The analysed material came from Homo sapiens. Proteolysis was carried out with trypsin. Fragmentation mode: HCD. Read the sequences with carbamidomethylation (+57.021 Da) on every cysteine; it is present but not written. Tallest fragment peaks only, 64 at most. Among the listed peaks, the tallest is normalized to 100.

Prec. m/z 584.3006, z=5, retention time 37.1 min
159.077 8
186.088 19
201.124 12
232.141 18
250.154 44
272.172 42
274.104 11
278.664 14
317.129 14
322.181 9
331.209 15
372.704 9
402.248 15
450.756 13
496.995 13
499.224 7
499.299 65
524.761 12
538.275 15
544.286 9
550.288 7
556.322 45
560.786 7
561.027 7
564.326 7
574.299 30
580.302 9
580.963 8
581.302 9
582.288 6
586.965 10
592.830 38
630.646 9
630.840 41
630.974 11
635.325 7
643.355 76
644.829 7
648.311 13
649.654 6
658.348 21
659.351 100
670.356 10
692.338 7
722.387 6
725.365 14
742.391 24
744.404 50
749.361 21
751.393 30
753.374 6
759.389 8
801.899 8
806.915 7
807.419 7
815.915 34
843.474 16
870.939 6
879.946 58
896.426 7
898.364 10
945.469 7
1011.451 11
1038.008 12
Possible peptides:
* RVTSPEPSHGVLGPSEQMGQVTSGPAVGR 99%
Monoisotopic mass: 2916.4512 Da; Protein match: Coiled-coil domain-containing protein 40 (CCDC40, Q4G0X9); Residues: 155-183; Taxon: Homo sapiens; Residues whose order the peaks leave open: R1-E6, P7-G10, P14-S15, G28-R29
Fragment ions:
186.09,int. GQ
201.12,int. VT
232.14,y2
250.15,y5^2
278.66,y6^2
317.13,int. QMG
322.18,y7^2
331.21,y3
372.70,y8^2
402.25,y4
499.30,y5
524.76,b10^2
544.29,b16^3
556.32,y6
574.30,b11^2
580.30,y12^2
586.97,b17^3
630.65,b18^3
630.84,b12^2
635.33,y13-H2O^2
643.36,y7
649.65,b19^3
659.35,b13^2
670.36,b6
692.34,b20^3
725.37,b21^3
742.39,b15-H2O^2
744.40,y8
751.39,b15^2
806.92,b16-H2O^2
807.42,b16-H2O^2 iso1
815.92,b16^2
843.47,y9
870.94,b17-H2O^2
879.95,b17^2
945.47,b18^2
1038.01,b20^2